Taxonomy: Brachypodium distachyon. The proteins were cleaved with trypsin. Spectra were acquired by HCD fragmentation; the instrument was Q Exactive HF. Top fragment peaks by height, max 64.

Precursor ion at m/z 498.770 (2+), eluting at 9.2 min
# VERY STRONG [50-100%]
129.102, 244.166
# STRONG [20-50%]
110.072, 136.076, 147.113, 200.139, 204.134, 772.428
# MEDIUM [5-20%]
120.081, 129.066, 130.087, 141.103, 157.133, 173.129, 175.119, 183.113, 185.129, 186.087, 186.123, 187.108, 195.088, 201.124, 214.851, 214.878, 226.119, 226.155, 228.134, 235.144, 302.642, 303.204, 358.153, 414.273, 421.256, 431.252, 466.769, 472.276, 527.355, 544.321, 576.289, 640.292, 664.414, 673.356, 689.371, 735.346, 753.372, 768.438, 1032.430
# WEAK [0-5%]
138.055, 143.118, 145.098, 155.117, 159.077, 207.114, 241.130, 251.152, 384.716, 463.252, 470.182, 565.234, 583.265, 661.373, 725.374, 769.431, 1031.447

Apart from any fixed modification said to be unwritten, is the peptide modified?
Yes, it carries oxidation on M4.

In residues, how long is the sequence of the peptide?
Its length is 10 residues.

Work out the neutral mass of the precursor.
Result 995.525 Da; calc: (m/z − 1.00728) × 2.

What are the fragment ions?
110.072 imm H, 129.066 b2, 129.102 y1-H2O, 130.087 y1-NH3, 147.113 y1, 186.087 b3, 226.155 y2-H2O, 244.166 y2, 414.273 y4, 421.256 internal HIGL, 431.252 y9-CH4SO 2+, 463.252 y9 2+, 466.769 precursor-CH4SO 2+, 470.182 b5, 527.355 y5, 576.289 b7-CH4SO, 583.265 b6, 640.292 b7, 664.414 y6, 689.371 b8-CH4SO, 725.374 a8, 753.372 b8

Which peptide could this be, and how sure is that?
AGGM[+15.9949]HIGLPK (0.99)

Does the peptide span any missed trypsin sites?
There are none.